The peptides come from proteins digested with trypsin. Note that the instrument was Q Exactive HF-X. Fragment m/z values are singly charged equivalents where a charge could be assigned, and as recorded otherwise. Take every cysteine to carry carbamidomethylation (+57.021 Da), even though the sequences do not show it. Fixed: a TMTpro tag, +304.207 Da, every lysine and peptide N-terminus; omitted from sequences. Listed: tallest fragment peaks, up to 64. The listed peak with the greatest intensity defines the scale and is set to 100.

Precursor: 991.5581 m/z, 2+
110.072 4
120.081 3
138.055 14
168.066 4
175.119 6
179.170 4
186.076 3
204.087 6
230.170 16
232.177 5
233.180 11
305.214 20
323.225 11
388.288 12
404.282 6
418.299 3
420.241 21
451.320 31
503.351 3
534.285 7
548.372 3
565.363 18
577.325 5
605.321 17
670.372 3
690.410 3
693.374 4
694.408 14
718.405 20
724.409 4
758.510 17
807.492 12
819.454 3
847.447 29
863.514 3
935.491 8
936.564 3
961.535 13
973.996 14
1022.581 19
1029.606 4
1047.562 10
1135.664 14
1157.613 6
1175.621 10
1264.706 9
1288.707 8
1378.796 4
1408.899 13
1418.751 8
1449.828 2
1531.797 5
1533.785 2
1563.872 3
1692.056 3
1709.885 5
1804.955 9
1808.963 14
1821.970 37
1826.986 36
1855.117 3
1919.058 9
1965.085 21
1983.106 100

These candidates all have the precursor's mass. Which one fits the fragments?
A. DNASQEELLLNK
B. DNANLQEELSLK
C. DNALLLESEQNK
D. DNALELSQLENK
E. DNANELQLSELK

Choice D, DNALELSQLENK.

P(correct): 0.99
Explained peaks: 451.32 y1, 847.45 b5, 420.24 b1, 305.21 whole tag, 718.41 b4, 1022.58 y6, 565.36 y2, 605.32 b3, 694.41 y3, 1135.66 y7, 807.49 y4, 1175.62 b8, 1047.56 b7, 1264.71 y8, 1288.71 b9, 534.29 b2, 1157.61 b8-H2O, 577.33 a3, 1531.80 b11, 690.41 a4, 819.45 a5